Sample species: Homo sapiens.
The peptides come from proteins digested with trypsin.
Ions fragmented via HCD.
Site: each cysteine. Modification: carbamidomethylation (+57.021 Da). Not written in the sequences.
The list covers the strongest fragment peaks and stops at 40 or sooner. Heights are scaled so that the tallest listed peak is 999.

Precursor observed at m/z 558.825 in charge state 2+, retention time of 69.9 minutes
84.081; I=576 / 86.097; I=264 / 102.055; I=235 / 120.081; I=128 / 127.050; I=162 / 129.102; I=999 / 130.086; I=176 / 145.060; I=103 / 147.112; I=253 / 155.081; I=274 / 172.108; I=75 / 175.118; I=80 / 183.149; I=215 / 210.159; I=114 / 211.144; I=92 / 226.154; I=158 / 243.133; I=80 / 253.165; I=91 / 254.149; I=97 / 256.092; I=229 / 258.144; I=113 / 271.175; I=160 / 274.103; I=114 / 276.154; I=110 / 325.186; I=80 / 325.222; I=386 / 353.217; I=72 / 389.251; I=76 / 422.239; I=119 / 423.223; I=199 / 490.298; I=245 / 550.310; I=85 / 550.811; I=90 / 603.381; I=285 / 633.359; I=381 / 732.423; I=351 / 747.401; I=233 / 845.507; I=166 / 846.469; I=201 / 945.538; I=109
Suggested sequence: (carb)-KVVNPLFEK (prob. 99%)
Mods: carbamylation on the N-terminus; Chemical formula: C52H85N13O14; Explained intensity: 59%; Bond coverage: 7 of 8; Protein match: Large ribosomal subunit protein eL8 (RPL7A, P62424); Location: 26-34; Protein's organism: Homo sapiens; Observed mass: 1115.635 Da; Residues the ladder does not order: P5-L6
Peak assignments:
m/z 147.112: y(1)
m/z 276.154: y(2)
m/z 423.223: y(3)
m/z 633.359: y(5)
m/z 747.401: y(6)
m/z 846.469: y(7)
m/z 945.538: y(8)
m/z 172.108: b(1)
m/z 271.175: b(2)
m/z 129.102: y(1)-H2O
m/z 130.086: y(1)-NH3
m/z 258.144: y(2)-H2O
m/z 253.165: b(2)-H2O
m/z 254.149: b(2)-NH3
m/z 353.217: b(3)-NH3
m/z 550.310: parent-NH3++
m/z 325.186: NPL internal
m/z 84.081: imm(K-NH3)
m/z 86.097: imm(L/I)
m/z 102.055: imm(E)
m/z 120.081: imm(F)
m/z 550.811: parent-NH3++ isotope